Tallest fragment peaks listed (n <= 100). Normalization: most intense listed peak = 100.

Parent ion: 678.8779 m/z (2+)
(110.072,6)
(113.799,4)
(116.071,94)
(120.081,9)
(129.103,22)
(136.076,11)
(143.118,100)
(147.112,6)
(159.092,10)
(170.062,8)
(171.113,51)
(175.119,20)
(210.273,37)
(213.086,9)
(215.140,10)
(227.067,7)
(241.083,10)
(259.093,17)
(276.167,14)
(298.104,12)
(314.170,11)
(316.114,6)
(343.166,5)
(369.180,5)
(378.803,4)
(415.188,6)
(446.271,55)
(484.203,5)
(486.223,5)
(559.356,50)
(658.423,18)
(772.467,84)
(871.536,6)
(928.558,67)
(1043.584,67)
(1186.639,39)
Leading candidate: AVE[Methyl]DGVNVIGLTR
Probability: 90%
Also possible: none in contention
Formula: C58H101N17O20
Calculated monoisotopic mass: 1355.7409 Da
Precursor mass error: +0.3 ppm
Intensity explained: 72%
Backbone bonds with an ion: 10 of 12
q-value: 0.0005
Protein match: Transcription attenuation protein MtrB (mtrB, P19466)
Position in protein: 14-26
Species: Bacillus subtilis
What each peak is:
  143.118 a2
  171.113 b2
  175.119 y1
  215.140 internal LT
  241.083 internal E[Methyl]D-18
  259.093 internal E[Methyl]D
  276.167 y2
  298.104 internal E[Methyl]DG-18
  314.170 b3
  316.114 internal E[Methyl]DG
  446.271 y4
  486.223 b5
  559.356 y5
  658.423 y6
  772.467 y7
  871.536 y8
  928.558 y9
  1043.584 y10
  1186.639 y11

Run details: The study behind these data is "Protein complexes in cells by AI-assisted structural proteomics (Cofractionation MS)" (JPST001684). The biological source of the sample is Bacillus subtilis subsp. subtilis str. 168. Conditions of this sample: strain: 168. Proteins were cut into peptides with trypsin. Measured on Q Exactive.